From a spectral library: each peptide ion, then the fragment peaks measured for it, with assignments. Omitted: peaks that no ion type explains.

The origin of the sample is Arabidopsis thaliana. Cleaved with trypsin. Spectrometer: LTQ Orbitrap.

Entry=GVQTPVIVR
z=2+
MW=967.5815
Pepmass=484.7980
m/z,Int. (%),Annotation
583.393,100,y5
684.439,53,y6
129.102,49,a2
292.200,33,y5++
812.498,30,y7
397.748,23,y7-H2O++
157.097,12,b2
387.271,11,y3
175.118,11,y1
386.203,11,b4
285.154,10,b3
795.477,10,y7-NH3
475.797,8,precursor-H2O++
274.187,6,y2
Confidence: 0.99

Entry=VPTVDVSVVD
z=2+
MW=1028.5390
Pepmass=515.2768
m/z,Int. (%),Annotation
680.362,100,b7-H2O
512.272,62,b5
413.203,57,int PTVD
698.372,53,b7
233.112,49,y2
779.430,48,b8-H2O
611.339,23,b6
134.044,23,y1
797.443,22,b8
397.245,13,b4
494.260,12,b5-H2O
583.349,11,a6
599.308,9,int PTVDVS
593.323,8,b6-H2O
298.177,8,b3
500.273,7,y5-H2O
Confidence: 0.99